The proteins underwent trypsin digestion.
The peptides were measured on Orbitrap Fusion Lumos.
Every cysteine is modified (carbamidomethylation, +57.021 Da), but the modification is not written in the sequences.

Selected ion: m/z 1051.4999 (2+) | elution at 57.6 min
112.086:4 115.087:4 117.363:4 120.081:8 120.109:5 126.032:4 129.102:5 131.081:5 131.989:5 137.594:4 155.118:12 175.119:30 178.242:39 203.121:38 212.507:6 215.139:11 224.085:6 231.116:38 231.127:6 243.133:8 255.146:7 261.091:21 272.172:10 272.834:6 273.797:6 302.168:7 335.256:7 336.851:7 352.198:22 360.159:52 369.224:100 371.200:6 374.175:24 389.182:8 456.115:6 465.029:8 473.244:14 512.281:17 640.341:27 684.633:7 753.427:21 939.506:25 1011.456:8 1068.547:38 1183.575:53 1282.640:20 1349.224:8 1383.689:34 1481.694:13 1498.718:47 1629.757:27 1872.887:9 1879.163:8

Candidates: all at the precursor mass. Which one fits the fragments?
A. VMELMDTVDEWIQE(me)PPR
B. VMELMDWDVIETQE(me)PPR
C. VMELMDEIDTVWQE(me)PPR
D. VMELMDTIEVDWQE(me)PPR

A (VMELMDTVDEWIQE(me)PPR). Matched b and y ions stand at 16 for A, 11 for B, 11 for C and 12 for D.

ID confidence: 90%
Peak annotations: 112.09 imm R-NH3, 175.12 y(1), 203.12 a(2), 215.14 int EL-CO, 231.12 b(2), 243.13 int EL, 255.15 y(2)-NH3, 261.09 int ME, 272.17 y(2), 352.20 y(3)-NH3, 360.16 b(3), 369.22 y(3), 374.18 int MEL, 473.24 b(4), 512.28 y(4), 640.34 y(5), 753.43 y(6), 939.51 y(7), 1068.55 y(8), 1183.58 y(9), 1282.64 y(10), 1383.69 y(11), 1481.69 y(12)-NH3, 1498.72 y(12), 1629.76 y(13)